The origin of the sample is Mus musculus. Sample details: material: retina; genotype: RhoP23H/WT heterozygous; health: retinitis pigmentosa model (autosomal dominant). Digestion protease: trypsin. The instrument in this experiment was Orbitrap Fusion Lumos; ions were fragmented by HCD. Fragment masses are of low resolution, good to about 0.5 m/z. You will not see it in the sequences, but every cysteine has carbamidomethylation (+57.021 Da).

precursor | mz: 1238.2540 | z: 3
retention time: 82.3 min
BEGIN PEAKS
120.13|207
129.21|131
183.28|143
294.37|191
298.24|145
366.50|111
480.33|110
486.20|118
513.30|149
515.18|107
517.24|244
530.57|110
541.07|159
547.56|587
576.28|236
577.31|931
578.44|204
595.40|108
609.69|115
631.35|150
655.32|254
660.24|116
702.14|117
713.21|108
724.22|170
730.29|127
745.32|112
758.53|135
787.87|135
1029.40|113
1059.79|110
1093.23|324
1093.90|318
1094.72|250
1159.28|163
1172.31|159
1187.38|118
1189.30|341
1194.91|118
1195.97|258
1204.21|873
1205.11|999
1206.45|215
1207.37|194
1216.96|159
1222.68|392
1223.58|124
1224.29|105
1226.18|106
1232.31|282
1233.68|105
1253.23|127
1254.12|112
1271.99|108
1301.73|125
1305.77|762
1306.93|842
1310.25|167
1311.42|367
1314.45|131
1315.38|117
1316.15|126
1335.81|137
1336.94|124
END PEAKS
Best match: KIGYNPDTVAFVPISGWN[Deamidated]GDNMLEPSANM[Oxidation]PWFK (weak); else KIGYNPDTVAFVPISGWNGDNMLEPSAN[Deamidated]M[Oxidation]PWFK (very weak); else KIGYNPDTVAFVPISGWNGDNMLEPSANM[Oxidation]PWFK with an M+1 precursor (very weak); else KIGYNPDTVAFVPISGWNGDN[Deamidated]MLEPSANM[Oxidation]PWFK (very weak)
Fragment matches under the best match: y2 = 294.37, y3 = 480.33, y4 = 577.31, y5 = 724.22, y9 = 1093.23, y9++ = 547.56, y10 = 1222.68, y11 = 1335.81, y21++ = 1204.21, b5 = 576.28, b10++ = 530.57, b11 = 1206.45, b12 = 1305.77, b13++ = 702.14, b14++ = 758.53, b22++ = 1189.30, b6-H2O = 655.32, b24-H2O++ = 1301.73, prec-H2O+++ = 1232.31, immonium F = 120.13, y4 M+1 = 578.44, b11 M+1 = 1207.37, y10 M+1 = 1223.58, y11 M+1 = 1336.94